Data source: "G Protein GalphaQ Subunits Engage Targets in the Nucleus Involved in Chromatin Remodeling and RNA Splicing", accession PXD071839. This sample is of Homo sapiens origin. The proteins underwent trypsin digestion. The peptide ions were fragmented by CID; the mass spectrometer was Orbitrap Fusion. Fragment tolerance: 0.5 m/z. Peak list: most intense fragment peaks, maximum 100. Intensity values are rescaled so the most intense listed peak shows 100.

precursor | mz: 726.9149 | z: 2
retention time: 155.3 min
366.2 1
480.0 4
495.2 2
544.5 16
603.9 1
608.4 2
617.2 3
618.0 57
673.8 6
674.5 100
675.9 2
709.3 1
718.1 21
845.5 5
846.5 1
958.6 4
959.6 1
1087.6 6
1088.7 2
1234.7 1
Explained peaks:
y3: 366.2
y4: 495.2
b7++: 544.5
y5: 608.4
parent-H2O++: 718.1
b5: 845.5
b5 M+1: 846.5
b6: 958.6
b6 M+1: 959.6
b7: 1087.6
b7 M+1: 1088.7
b8: 1234.7
Proposed sequence: (tmtpro)-ELQGLLEFLS
Certainty: 0.90
Modifications: a TMTpro tag on the N-terminus
Bond coverage: 4 of 9
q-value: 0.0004
Protein: Sperm-associated antigen 5 (SPAG5, Q96R06)
Location: 1184-1193
Protein's organism: Homo sapiens
Neutral mass: 1451.815 Da
Order not fixed by the main ion series: E1-L5, L9-S10